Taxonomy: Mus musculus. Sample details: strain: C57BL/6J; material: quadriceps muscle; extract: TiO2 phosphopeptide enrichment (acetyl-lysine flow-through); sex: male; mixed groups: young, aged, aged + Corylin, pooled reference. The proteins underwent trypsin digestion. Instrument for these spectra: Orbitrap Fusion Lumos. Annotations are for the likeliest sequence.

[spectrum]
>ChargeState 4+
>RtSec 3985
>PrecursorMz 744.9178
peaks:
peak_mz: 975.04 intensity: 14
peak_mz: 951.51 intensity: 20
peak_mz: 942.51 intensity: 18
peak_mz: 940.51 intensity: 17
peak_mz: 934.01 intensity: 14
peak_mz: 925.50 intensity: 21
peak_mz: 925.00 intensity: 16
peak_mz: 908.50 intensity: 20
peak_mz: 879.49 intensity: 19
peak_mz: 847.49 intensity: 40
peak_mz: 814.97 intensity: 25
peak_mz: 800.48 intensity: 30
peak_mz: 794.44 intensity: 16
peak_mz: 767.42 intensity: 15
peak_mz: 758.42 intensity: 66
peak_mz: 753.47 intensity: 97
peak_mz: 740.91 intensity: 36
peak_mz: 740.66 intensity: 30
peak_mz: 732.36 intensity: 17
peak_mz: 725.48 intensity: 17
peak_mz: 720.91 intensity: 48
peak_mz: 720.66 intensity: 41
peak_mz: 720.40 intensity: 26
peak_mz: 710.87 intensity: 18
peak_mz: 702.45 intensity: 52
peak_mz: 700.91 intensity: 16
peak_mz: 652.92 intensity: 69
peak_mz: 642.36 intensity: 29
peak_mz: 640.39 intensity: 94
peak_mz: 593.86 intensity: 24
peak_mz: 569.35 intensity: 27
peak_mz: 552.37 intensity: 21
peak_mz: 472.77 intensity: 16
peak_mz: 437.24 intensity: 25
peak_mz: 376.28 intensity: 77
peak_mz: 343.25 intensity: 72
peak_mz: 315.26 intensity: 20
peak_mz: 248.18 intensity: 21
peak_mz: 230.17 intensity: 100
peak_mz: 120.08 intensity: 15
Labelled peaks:
376.28  y1 +K[TMT6plex]
593.86  b6 2+
700.91  b8 2+ +VD
758.42  b9 2+ +D
814.97  b10 2+ +L
879.49  b11 2+ +E
951.51  b13 2+ +GS
942.51  b13-H2O 2+
740.66  parent-NH3 4+
230.17  intact tag
740.91  parent-NH3 4+ 13C
First choice: [TMT6plex]-TK[TMT6plex]LEQQVDDLEGSLEQEK[Lactyl]K[TMT6plex]
Reliability: tentative, 40%